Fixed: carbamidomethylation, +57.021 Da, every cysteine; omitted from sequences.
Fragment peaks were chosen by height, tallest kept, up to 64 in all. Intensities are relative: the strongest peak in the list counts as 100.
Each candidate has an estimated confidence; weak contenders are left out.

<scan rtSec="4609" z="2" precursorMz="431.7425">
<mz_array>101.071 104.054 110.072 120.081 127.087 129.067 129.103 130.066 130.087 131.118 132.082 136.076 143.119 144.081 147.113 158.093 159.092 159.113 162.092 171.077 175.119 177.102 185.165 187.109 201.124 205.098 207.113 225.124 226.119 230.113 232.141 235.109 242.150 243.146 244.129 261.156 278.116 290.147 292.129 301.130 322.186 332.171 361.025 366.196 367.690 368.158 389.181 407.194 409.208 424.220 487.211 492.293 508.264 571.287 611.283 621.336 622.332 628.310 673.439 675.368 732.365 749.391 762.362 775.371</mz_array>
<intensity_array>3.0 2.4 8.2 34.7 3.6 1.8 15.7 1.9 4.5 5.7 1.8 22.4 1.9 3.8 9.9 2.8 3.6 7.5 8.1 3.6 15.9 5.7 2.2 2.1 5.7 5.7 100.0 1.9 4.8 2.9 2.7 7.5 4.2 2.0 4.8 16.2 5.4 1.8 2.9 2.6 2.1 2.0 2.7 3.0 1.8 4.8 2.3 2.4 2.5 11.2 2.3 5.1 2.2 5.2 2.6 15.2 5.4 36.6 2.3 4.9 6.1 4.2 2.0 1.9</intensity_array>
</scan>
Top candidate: LQEFLGR (55%); or LQFIADR (30%); or LQELFGR (10%)
More than one sequence is compatible with the scan.
Neutral mass: 861.470 Da
Marked peaks, taking the likeliest candidate: y1 +R 175.119, y2 +G 232.141, y4 +FL 492.293, y5 +E 621.336, y6 +Q 749.391, b2 +LQ 242.150, y1-NH3 158.093, y6-NH3 732.365, y6-H2O++ 366.196, b2-NH3 225.124, imm(Q) 101.071, imm(F) 120.081

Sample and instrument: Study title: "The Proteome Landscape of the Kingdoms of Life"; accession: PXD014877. Sample details: organism: Gallus gallus; fraction: high-pH fraction 7. Digestion enzyme: trypsin. Precursors were fragmented using HCD; instrument: Q Exactive.